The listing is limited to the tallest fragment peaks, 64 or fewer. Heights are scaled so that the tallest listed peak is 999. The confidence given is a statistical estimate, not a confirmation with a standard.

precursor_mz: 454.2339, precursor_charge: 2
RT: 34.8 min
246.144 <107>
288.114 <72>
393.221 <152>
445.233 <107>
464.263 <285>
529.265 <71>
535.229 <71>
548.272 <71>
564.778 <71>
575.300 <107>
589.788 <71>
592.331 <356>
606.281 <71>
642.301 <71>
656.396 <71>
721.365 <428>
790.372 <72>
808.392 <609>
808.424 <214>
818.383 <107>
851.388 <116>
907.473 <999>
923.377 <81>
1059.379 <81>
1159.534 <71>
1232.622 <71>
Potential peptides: {"VSEQAFAR": 0.99}
Mass error: -3.0 ppm
Share of listed intensity explained: 46%
Residues whose order the peaks leave open: F6-R8
Labelled peaks:
m/z 393.221: y3
m/z 445.233: prec-H2O 2+
m/z 464.263: y4
m/z 575.300: y5-NH3
m/z 592.331: y5
m/z 721.365: y6
m/z 790.372: y7-H2O
m/z 808.392: y7

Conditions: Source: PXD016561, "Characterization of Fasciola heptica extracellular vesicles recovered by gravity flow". In terms of species, the sample is from Fasciola hepatica. The protein sample was treated with trypsin for digestion.